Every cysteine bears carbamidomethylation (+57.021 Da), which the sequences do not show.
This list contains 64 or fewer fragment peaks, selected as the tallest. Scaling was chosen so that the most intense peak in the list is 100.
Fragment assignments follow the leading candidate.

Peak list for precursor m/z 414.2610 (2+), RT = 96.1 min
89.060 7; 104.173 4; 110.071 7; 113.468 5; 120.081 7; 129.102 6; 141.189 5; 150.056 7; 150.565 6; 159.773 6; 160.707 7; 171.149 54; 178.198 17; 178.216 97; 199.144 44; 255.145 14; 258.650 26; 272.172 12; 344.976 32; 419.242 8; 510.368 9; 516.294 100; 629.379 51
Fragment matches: y2 (272.172) | y3 (419.242) | y4 (516.294) | y4²⁺ (258.650) | y5 (629.379) | b2 (199.144) | y2-NH3 (255.145) | a2 (171.149) | immonium F (120.081)
Peptide candidates:
1) VVLPFPR (confidence 98%)
Modified residues: none; Molecular formula: C41H66N10O8; Monoisotopic mass: 826.5065 Da; Precursor mass error: +1.1 ppm; Cleavages seen: 4 of 6; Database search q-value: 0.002; Protein: Cystatin fetuin-B-type domain-containing protein (EGK_11810, G7MJ29); Protein positions: 354-360; Protein's organism: Macaca mulatta; Neutral mass: 826.507 Da; Residues the ladder does not order: P6-R7

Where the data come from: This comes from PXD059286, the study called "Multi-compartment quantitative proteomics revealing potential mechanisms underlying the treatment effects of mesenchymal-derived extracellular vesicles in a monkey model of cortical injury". The origin of the sample is Macaca mulatta. Experimental condition: material: depleted plasma; health: cortical injury of primary motor cortex; time: 14 days after injury (before second infusion). Cleavage enzyme: trypsin. Acquired on Orbitrap Fusion Lumos with HCD.